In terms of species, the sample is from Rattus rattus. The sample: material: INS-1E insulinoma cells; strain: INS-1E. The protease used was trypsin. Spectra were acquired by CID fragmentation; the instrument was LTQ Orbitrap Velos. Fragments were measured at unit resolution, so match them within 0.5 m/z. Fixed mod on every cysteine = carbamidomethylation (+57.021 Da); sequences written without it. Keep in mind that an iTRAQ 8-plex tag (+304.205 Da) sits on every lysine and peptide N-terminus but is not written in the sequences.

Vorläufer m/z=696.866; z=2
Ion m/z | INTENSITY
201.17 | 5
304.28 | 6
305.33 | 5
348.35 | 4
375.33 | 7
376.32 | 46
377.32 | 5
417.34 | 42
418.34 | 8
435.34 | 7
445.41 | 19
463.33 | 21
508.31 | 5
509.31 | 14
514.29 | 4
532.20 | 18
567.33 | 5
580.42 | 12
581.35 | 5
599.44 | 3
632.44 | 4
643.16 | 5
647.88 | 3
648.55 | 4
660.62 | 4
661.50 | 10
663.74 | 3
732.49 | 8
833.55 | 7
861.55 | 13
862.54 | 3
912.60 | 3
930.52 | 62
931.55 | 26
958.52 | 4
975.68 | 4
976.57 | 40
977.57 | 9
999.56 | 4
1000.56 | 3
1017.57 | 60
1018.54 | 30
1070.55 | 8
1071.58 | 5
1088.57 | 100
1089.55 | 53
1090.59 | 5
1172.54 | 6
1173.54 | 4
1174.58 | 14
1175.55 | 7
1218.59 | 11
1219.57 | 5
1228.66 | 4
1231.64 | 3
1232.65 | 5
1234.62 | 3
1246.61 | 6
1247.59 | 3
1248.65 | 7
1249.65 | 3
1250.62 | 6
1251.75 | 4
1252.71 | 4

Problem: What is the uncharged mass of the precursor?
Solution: The expression (m/z − 1.00728) × 2 evaluates to 1391.717 Da.

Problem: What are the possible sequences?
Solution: {"ASPTAEDIER": "firm"}

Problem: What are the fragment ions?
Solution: 304.28: y2, 348.35: a1, 376.32: b1, 377.32: b1 isotope, 417.34: y3, 418.34: y3 isotope, 435.34: a2, 445.41: b2-H2O, 463.33: b2, 509.31: y9 2+, 514.29: y4-H2O, 532.20: y4, 661.50: b4, 732.49: b5 or y6, 861.55: b6, 862.54: b6 isotope, 912.60: y8-H2O, 930.52: y8, 931.55: y8 isotope, 958.52: b7-H2O, 976.57: b7, 977.57: b7 isotope, 999.56: y9-H2O, 1017.57: y9, 1018.54: y9 isotope, 1218.59: b9, 1219.57: b9 isotope

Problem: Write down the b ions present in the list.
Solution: b1, b2, b4, b6, b7 and b9.

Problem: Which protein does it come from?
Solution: TELO2-interacting protein 1 homolog (Tti1, A6JWU6, Rattus norvegicus), residues 797 to 806.

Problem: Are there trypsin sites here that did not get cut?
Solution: No missed sites.

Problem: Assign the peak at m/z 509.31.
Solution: The ion y9 2+ gives the peak at m/z 509.31; it corresponds to the last 9 residues (SPTAEDIER), charge 2+.